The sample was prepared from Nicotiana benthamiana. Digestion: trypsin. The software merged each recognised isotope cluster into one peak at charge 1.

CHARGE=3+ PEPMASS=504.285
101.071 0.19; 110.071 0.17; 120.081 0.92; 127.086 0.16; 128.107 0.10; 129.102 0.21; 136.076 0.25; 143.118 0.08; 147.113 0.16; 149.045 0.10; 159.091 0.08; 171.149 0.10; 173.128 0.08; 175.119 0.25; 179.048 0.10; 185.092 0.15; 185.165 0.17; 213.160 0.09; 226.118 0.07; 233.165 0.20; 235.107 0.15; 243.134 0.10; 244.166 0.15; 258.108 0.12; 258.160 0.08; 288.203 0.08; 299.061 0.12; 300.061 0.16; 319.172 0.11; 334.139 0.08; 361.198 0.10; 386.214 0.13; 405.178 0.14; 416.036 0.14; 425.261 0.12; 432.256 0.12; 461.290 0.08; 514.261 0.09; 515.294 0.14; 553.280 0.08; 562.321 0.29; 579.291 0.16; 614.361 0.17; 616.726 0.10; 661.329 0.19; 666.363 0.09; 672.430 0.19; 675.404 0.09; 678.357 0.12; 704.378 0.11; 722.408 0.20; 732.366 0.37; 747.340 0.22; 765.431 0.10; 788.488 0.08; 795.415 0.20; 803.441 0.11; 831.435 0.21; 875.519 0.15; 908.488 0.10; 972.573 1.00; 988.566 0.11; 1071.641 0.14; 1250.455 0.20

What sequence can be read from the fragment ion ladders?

Charge 3+ and m/z 504.285 put the neutral mass of the precursor at 1509.833 Da.

We read the y series from the C-terminus, starting from water plus a proton (19.018):
y1 175.119: +156.101 = R
y2 288.203: +113.084 = L/I
y3 425.261: +137.058 = H
y4 562.321: +137.060 = H
y5 675.404: +113.083 = L/I
y6 788.488: +113.084 = L/I
y7 875.519: +87.031 = S
y8 972.573: +97.054 = P
y9 1071.641: +99.068 = V
From the final y ion to the full peptide (MH+): 439.20 = a stretch that the mass alone does not identify

From these steps alone: [439.20 Da]VPSLLHHLR. L stands for leucine or isoleucine, which have the same mass.

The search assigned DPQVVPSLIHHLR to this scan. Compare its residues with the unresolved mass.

DPQV weighs 439.207, for the gap of 439.20.
Total: 1509.842 Da calculated, 1509.833 Da from the precursor.

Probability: 0.90
Fragment ions: 101.071 -> Q immonium, 110.071 -> H immonium, 175.119 -> y1, 185.092 -> a2, 288.203 -> y2, 425.261 -> y3, 562.321 -> y4, 675.404 -> y5, 788.488 -> y6, 875.519 -> y7, 972.573 -> y8, 1071.641 -> y9